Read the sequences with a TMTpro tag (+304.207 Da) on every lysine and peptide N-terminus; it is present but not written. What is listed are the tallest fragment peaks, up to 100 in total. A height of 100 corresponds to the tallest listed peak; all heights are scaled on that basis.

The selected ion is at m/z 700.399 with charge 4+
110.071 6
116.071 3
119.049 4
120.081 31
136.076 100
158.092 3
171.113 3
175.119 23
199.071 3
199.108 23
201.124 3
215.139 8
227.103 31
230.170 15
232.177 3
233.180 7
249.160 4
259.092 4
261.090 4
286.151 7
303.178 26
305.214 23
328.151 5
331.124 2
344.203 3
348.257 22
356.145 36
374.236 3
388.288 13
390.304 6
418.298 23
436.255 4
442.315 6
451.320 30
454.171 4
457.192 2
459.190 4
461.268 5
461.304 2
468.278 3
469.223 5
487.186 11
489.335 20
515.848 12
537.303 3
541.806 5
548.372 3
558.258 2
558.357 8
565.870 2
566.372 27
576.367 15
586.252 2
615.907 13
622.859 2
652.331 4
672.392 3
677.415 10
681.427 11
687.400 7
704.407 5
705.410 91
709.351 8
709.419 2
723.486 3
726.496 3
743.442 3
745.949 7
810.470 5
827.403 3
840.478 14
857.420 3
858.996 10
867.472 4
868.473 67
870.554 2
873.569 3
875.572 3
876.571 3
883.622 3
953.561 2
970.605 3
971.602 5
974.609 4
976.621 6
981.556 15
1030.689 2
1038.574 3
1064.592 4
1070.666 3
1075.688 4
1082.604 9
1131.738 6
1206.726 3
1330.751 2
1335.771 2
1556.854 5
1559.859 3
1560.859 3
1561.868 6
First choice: LASEYLTPEEMVTFKK (99%)
Formula: C110[13C]21H211N21[15N]6O36S | Organism: Homo sapiens | Measured neutral mass: 2797.567 Da | Order taken from the database: none
Ions assigned: 120.08 (imm. F) | 136.08 (imm. Y) | 171.11 (internal TP-CO) | 199.11 (internal TP) | 201.12 (internal VT) | 215.14 (internal LT) | 227.10 (internal PE) | 259.09 (internal EE) | 261.09 (internal EM) | 305.21 (tag ion) | 328.15 (internal TPE) | 356.15 (internal PEE) | 390.30 (a1) | 418.30 (b1) | 442.32 (y2++) | 451.32 (y1) | 457.19 (internal TPEE) | 487.19 (internal PEEM) | 489.34 (b2) | 515.85 (y3++) | 548.37 (a3) | 558.36 (b3-H2O) | 566.37 (y4++) | 576.37 (b3) | 586.25 (internal PEEMV) | 615.91 (y5++) | 677.42 (a4) | 681.43 (y6++) | 687.40 (b4-H2O) | 705.41 (b4) | 745.95 (y7++) | 810.47 (y8++) | 840.48 (a5) | 859.00 (y9++) | 868.47 (b5) | 883.62 (y2) | 953.56 (a6) | 981.56 (b6) | 1030.69 (y3) | 1064.59 (b7-H2O) | 1082.60 (b7) | 1131.74 (y4)

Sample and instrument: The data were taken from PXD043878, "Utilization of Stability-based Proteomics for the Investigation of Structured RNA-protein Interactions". The specimen is from Homo sapiens. Recorded for this sample: strain: LNCaP; material: nuclear lysate. The digesting enzyme was trypsin. Acquisition details: instrument Orbitrap Exploris 480, fragmentation HCD.